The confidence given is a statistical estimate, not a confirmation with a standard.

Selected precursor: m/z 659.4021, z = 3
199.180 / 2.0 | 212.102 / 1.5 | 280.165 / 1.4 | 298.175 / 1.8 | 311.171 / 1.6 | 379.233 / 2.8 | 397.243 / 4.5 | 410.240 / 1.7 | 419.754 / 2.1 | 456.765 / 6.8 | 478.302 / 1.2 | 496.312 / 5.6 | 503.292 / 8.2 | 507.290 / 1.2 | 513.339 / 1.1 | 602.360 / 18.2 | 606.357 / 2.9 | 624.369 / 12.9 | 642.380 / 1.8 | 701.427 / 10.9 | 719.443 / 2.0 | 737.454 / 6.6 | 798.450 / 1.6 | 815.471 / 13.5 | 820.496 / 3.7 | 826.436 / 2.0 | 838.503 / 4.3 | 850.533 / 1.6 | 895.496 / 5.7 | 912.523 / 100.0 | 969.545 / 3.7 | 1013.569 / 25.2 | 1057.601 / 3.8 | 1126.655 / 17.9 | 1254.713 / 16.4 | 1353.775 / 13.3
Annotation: 503.292 y4, 602.360 y5, 701.427 y6, 815.471 y7, 912.523 y8, 456.765 y8++, 1013.569 y9, 507.290 y9++, 1126.655 y10, 1254.713 y11, 1353.775 y12, 850.533 b8, 798.450 y7-NH3, 895.496 y8-NH3, 199.180 a2, 212.102 internal PN, 280.165 internal PVT-H2O, 298.175 internal PVT, 311.171 internal PNV, 397.243 internal PVTV, 410.240 internal PNVV, 496.312 internal PVTVV, 624.369 internal PVTVVQ
Ranking:
1. LIPVTVVQITPNVVTQVR	99%
PTMs: none
Formula: C90H158N24O25
Monoisotopic mass: 1975.1830 Da
Intensity explained: 88%
Bond coverage: 9 of 17
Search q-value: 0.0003
Protein's organism: Clavibacter nebraskensis
Order not shown by the fragments: L1-V6, T15-R18

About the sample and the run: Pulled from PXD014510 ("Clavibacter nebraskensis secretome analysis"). This one is from Clavibacter nebraskensis NCPPB 2581. Experimental condition: material: bacterial secretome; strain: DOAB232 (weakly aggressive); medium: tomato xylem sap (non-host). The digestion used trypsin. Data were collected on Q Exactive.